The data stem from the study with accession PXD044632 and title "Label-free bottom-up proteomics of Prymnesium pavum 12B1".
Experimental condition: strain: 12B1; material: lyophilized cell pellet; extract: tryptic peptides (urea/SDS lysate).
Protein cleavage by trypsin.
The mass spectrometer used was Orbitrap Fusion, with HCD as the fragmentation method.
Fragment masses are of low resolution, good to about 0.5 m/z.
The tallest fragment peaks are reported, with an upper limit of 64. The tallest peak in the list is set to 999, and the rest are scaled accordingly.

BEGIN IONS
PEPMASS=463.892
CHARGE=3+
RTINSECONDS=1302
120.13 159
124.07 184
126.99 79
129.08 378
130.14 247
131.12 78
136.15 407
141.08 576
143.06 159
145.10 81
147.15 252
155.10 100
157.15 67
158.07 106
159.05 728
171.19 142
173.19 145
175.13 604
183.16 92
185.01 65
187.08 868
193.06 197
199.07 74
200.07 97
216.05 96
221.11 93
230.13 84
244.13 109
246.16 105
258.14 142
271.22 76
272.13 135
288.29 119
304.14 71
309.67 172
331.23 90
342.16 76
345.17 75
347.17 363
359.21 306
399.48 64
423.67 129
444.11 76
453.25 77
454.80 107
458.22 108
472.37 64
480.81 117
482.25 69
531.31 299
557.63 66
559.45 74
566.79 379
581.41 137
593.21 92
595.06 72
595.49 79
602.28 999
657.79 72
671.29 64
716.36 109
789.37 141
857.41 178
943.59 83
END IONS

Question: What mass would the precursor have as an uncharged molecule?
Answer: 1388.654 Da. Working: subtract the proton mass 1.00728 from the m/z, then multiply by 3.

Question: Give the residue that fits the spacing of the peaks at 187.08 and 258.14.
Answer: The residue mass of alanine (A) is 71.04, which matches the gap of 71.06.

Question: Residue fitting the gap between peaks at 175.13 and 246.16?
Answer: Subtraction gives 71.03, which matches the residue mass of alanine (A) (71.04).

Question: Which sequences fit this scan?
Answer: GEAATNLDRDTAR
Assignment confidence: very high

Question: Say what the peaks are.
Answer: 602.28 = y11++ | 187.08 = b2 | 159.05 = a2 | 175.13 = y1 | 566.79 = y10++ | 347.17 = y3 | 531.31 = y9++ | 309.67 = y5++ | 258.14 = b3 | 423.67 = y7++ | 480.81 = y8++ | 458.22 = precursor-H2O+++ | 158.07 = y1-NH3 | 246.16 = y2 | 230.13 = a3 | 444.11 = y4-H2O | 657.79 = y12-H2O++ | 157.15 = y1-H2O

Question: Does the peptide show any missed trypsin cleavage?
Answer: n = 1; after R9.

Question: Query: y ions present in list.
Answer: y1, y2, y3, y5, y7, y8, y9, y10 and y11.